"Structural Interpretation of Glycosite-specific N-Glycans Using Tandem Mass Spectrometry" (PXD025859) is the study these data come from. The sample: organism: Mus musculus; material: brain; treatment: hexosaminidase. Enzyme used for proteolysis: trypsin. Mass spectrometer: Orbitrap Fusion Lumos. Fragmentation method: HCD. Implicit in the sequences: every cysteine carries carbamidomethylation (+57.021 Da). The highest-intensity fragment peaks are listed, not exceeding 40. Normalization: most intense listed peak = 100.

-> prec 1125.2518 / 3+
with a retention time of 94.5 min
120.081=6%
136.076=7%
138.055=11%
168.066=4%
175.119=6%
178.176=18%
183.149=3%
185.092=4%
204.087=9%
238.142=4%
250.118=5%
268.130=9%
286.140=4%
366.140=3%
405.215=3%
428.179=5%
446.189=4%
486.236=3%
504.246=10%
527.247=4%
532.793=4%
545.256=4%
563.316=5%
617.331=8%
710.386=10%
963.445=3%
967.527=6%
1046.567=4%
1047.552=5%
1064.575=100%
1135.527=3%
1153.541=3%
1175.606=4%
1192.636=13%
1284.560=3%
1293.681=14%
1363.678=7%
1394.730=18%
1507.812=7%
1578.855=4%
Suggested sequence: SSN[Deamidated]GVVYSSVATPIPSTFAITTQPGSIFSTTVR
Match confidence: 80%
Neutral mass: 3372.734 Da
Peak identities: 120.081 = imm F, 136.076 = imm Y, 175.119 = y(1), 185.092 = int(PS), 268.130 = int(PST-H2O), 286.140 = int(PST), 405.215 = int(GSIF), 428.179 = b(5)-H2O, 446.189 = b(5), 504.246 = int(PSTFA), 527.247 = b(6)-H2O, 532.793 = y(10)^2, 545.256 = b(6), 563.316 = y(5), 617.331 = int(PSTFAI), 710.386 = y(6), 963.445 = b(10)-H2O, 967.527 = y(9), 1046.567 = y(10)-H2O, 1047.552 = y(10)-NH3, 1064.575 = y(10), 1135.527 = b(12)-H2O, 1153.541 = b(12), 1175.606 = y(11)-NH3, 1192.636 = y(11), 1293.681 = y(12), 1363.678 = b(14), 1394.730 = y(13), 1507.812 = y(14), 1578.855 = y(15)